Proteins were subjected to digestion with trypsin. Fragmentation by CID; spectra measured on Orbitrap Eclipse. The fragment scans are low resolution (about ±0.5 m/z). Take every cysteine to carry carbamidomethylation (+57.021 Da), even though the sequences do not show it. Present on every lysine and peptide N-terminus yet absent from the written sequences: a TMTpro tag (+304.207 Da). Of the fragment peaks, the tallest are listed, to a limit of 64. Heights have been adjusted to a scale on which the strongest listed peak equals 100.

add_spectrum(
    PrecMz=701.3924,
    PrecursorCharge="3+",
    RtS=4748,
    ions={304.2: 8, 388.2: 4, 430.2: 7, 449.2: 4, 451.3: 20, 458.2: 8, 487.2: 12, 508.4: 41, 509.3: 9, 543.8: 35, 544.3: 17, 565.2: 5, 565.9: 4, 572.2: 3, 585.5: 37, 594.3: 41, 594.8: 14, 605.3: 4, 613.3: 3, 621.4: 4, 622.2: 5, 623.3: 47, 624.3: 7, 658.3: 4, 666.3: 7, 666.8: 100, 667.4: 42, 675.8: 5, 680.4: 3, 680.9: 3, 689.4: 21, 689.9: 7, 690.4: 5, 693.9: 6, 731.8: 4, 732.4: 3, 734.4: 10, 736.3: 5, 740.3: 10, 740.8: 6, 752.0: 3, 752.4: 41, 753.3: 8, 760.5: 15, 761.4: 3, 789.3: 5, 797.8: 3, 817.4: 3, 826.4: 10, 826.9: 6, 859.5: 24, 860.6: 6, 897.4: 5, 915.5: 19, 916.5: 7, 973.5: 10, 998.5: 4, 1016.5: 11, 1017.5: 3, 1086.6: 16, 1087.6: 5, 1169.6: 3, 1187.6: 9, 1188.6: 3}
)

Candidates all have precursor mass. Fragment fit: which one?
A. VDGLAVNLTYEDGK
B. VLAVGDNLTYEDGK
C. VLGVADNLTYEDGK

A.

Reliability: firm
Marked peaks: 666.8 -> b10-18^2 | 623.3 -> y3 | 594.3 -> b9^2 | 752.4 -> y4 | 508.4 -> y2 | 585.5 -> b9-18^2 | 543.8 -> b8^2 | 859.5 -> b6 | 689.4 -> b4 | 451.3 -> y1 | 915.5 -> y5 | 1086.6 -> b8 | 760.5 -> b5 | 487.2 -> b7^2 | 1016.5 -> y6 | 740.3 -> b11^2 | 826.4 -> b13^2 | 734.4 -> y4-18 | 973.5 -> b7 | 1187.6 -> b9 | 509.3 -> y2 M+1 | 753.3 -> y4 M+1 | 458.2 -> y5^2 | 624.3 -> y3 M+1 | 916.5 -> y5 M+1 | 860.6 -> b6 M+1 | 622.2 -> y8^2 | 565.2 -> y7^2 | 1087.6 -> b8 M+1 | 897.4 -> y5-18 | 605.3 -> y3-18 | 998.5 -> y6-18 | 1188.6 -> b9 M+1 | 817.4 -> b13-18^2 | 761.4 -> b5 M+1 | 1017.5 -> y6 M+1